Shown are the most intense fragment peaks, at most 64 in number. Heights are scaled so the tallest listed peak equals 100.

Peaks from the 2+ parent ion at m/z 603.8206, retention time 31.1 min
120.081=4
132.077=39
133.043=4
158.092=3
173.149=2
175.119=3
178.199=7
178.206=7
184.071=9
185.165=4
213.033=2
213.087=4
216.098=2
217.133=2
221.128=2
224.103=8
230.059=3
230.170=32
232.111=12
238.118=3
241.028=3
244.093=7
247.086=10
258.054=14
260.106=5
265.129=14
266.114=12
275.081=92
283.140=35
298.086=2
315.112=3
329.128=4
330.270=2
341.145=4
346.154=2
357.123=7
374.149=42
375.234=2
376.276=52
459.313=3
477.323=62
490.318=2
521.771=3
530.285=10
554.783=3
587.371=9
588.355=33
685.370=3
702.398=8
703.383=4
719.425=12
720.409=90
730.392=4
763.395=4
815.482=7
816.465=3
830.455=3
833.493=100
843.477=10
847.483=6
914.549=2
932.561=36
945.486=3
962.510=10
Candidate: NC(cam)VLDQTK(tmt) (0.99)
Molecular formula: C47[13C]4H88N13[15N]O17S
Calculated monoisotopic mass: 1205.6277 Da
Matched intensity: 71%
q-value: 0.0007
Residues whose order the peaks leave open: N1-C2, D5-Q6
Assigned peaks: 133.043 = imm(C(cam)), 216.098 = internal DQ-CO, 230.170 = intact tag, 232.111 = internal C(cam)V-CO, 244.093 = internal DQ, 247.086 = a(2), 258.054 = b(2)-NH3, 260.106 = internal C(cam)V, 275.081 = b(2), 346.154 = a(3), 357.123 = b(3)-NH3, 374.149 = b(3), 376.276 = y(1), 459.313 = y(2)-H2O, 477.323 = y(2), 587.371 = y(3)-H2O, 588.355 = y(3)-NH3, 702.398 = y(4)-H2O, 703.383 = y(4)-NH3, 720.409 = y(4), 815.482 = y(5)-H2O, 816.465 = y(5)-NH3, 833.493 = y(5), 914.549 = y(6)-H2O, 932.561 = y(6)

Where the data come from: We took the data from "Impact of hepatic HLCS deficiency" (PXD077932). Sample source (organism): Mus musculus. Sample conditions: run type: fraction series; material: liver; genotype: Hlcs floxed; time: 24 h fasted; tmt mix: eGFP-injected control and iCre-injected Hlcs liver knockout; fraction: 9. Digestion: trypsin. MS/MS on Orbitrap Fusion Lumos, fragmentation by HCD.